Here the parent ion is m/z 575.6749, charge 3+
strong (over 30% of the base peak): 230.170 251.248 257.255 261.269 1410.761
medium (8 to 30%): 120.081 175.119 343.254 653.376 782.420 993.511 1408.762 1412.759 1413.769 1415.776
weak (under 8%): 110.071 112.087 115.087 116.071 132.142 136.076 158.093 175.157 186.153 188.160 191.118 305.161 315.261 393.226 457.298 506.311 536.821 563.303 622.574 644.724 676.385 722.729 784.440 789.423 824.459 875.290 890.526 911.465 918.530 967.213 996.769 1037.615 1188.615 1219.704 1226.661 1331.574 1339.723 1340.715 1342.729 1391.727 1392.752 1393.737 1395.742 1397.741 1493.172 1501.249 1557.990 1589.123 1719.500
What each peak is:
y1 +R	175.119
y3 +AF	393.226
y4 +L	506.311
y5 +F	653.376
y6 +E	782.420
y7 +E	911.465
b1 +[TMT6plex]-L	343.254
b2 +N	457.298
b5^2 +K[TMT6plex]EE	536.821
b6 +F	1219.704
y1-NH3	158.093
y2-NH3	305.161
a1	315.261
immonium R-NH3	112.087
immonium F	120.081
tag ion	230.170
Best candidate: [TMT6plex]-LNK[TMT6plex]EEFLAFR, 0.99
PTMs: a TMT 6/10/11-plex tag on the N-terminus and a TMT 6/10/11-plex tag on K3
Monoisotopic mass: 1724.0027 Da
Backbone bonds with an ion: 8 of 9
Neutral mass: 1724.003 Da
Residues the ladder does not order: A8-F9

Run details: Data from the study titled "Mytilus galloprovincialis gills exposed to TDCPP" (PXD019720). In terms of species, the sample is from Mytilus galloprovincialis. Experimental condition: run type: fraction series; material: gills; mixed conditions: control, solvent control (acetone) and TDCPP 10 µg/L at 7 and 28 days; extract: high pH reversed-phase peptide fraction; fraction: fraction 7. Protease: trypsin. MS/MS acquired on LTQ Orbitrap Elite.